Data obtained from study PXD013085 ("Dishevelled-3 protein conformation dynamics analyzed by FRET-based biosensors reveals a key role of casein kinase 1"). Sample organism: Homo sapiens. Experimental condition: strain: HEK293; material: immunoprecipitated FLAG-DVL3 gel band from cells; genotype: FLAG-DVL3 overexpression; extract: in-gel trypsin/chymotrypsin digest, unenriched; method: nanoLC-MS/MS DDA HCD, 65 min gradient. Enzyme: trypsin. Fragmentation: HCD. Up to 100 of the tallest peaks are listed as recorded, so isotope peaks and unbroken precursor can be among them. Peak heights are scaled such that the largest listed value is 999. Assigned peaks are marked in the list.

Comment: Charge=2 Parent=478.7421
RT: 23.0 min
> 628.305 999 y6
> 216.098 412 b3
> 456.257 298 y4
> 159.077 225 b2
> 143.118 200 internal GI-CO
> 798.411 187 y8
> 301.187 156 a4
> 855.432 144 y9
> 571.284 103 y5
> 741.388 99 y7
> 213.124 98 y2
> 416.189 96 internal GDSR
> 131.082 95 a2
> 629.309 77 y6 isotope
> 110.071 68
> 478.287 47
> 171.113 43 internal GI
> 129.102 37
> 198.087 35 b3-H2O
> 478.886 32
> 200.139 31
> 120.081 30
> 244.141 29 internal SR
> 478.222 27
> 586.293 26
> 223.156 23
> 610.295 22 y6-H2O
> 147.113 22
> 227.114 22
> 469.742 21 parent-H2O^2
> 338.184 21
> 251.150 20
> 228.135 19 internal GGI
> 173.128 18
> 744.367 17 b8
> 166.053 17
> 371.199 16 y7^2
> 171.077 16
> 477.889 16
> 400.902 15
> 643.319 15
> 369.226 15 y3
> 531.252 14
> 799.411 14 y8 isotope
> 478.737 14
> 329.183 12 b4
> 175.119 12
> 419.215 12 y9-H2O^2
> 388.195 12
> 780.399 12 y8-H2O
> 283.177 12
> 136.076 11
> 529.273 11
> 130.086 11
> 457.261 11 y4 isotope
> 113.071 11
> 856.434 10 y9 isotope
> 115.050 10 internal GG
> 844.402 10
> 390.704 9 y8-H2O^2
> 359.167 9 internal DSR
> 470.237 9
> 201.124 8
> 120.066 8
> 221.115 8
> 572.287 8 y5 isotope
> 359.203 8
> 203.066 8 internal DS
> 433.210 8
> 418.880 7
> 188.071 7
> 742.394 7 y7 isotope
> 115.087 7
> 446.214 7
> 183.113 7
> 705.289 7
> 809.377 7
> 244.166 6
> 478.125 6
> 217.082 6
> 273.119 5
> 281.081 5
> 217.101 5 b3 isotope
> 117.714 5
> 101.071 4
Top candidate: TGGIGDSRPP
Confidence: 99%
PTMs: none
Elemental formula: C39H65N13O15
Error: -2.8 ppm
Matched intensity: 82%
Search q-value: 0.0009
Precursor neutral mass: 955.470 Da
Specificity: one end was not made by the enzyme
Residues whose order the peaks leave open: none